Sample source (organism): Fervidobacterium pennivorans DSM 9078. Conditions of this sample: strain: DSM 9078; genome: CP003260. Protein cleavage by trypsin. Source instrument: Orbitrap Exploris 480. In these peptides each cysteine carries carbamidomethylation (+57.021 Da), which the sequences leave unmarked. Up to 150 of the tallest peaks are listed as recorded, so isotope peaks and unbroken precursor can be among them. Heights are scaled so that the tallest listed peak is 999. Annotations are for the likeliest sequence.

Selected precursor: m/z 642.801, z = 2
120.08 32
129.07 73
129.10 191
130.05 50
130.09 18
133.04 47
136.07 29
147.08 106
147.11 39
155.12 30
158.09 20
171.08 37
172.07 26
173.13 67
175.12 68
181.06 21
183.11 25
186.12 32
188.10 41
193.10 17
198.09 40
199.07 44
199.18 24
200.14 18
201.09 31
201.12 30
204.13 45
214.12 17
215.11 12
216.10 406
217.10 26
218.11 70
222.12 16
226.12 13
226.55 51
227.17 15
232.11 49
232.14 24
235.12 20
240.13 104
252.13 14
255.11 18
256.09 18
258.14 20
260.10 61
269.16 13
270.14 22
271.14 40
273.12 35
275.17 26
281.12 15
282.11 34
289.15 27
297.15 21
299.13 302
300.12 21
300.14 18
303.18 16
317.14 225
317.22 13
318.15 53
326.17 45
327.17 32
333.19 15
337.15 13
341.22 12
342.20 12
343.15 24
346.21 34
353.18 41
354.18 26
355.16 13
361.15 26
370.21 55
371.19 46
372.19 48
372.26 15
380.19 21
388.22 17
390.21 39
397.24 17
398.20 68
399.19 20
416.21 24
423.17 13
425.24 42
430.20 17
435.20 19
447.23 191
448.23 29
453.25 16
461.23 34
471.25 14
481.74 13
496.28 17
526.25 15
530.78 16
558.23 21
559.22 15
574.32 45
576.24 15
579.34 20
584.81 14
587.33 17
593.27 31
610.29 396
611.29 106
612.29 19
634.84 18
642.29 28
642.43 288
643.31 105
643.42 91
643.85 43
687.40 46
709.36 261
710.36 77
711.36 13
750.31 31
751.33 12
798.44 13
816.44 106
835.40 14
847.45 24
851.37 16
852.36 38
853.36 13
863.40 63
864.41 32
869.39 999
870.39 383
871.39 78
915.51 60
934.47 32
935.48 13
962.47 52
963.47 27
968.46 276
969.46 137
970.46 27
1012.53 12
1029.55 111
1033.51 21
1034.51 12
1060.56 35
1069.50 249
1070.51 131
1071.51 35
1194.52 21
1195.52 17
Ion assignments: 175.12 (y1), 232.14 (y2), 390.21 (y4), 447.23 (y5), 610.29 (y6), 709.36 (y7), 869.39 (y8), 435.20 (y8++), 968.46 (y9), 1069.50 (y10), 216.10 (b2), 317.14 (b3), 416.21 (b4), 576.24 (b5), 158.09 (y1-NH3), 215.11 (y2-NH3), 430.20 (y5-NH3), 593.27 (y6-NH3), 851.37 (y8-H2O), 852.36 (y8-NH3), 526.25 (y10-H2O++), 198.09 (b2-H2O), 199.07 (b2-NH3), 299.13 (b3-H2O), 300.12 (b3-NH3), 398.20 (b4-H2O), 558.23 (b5-H2O), 188.10 (a2), 289.15 (a3), 388.22 (a4), 173.13 (int(TV-CO)), 183.11 (int(TV-H2O)), 201.12 (int(TV)), 232.11 (int(VC-CO)), 260.10 (int(VC)), 273.12 (int(GGTG)), 361.15 (int(TVC)), 423.17 (int(CVY)), 133.04 (Imm-C(cam)), 136.07 (Imm-Y), 217.10 (b2 13C), 448.23 (y5 13C), 611.29 (y6 13C), 612.29 (y6 13C2), 710.36 (y7 13C), 711.36 (y7 13C2), 853.36 (y8-NH3 13C), 870.39 (y8 13C), 871.39 (y8 13C2), 969.46 (y9 13C), 970.46 (y9 13C2), 1070.51 (y10 13C), 1071.51 (y10 13C2)
Possible identities:
1. TNTVCVYGGTGR (99%)
PTMs: only the fixed ones | Calculated mass: 1283.5928 Da | Bonds covered: 9 of 11 | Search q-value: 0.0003 | From protein: Succinyl-CoA synthetase, alpha subunit (Ferpe_0306, H9UAA4) | Organism: Fervidobacterium pennivorans | Stretches of unproven order: T1-N2, G9-T10